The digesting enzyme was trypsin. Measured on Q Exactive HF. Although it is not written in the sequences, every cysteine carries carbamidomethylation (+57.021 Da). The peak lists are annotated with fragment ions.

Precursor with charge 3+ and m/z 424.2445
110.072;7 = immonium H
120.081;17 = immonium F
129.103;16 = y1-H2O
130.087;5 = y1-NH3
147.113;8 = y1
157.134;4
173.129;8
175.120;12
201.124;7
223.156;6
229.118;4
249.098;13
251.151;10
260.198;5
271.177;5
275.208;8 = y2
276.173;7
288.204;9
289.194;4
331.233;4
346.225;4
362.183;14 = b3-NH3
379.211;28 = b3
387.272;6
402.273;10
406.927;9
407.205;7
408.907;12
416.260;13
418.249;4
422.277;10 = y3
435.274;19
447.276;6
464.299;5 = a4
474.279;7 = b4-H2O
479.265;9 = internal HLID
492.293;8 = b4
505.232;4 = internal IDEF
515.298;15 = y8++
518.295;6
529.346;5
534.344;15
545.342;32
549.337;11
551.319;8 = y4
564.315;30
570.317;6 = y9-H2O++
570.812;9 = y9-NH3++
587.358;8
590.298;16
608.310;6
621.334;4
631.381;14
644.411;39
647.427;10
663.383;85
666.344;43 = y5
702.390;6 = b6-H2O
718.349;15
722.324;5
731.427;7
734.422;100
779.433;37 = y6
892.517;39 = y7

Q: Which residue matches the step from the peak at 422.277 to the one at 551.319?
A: Subtraction gives 129.042, which matches the residue mass of glutamate (E) (129.043).

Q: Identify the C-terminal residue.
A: Lysine (K)

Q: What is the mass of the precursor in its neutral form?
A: The m/z less the proton mass (1.00728), all multiplied by 3, is 1269.712 Da.

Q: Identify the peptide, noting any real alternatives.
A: LQHLIDEFKK
Match probability: 0.99
Lower-ranked matches: none in contention

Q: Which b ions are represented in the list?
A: b3 and b4.

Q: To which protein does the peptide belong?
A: Heat shock protein (BN1205_000570, B6KHU4, Toxoplasma gondii), residues 337 to 346.

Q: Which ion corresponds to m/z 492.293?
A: m/z 492.293, ion b4, the first 4 residues (LQHL), charge 1+.

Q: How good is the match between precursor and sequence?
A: The m/z calculates to 424.2433, so the error is +2.8 ppm.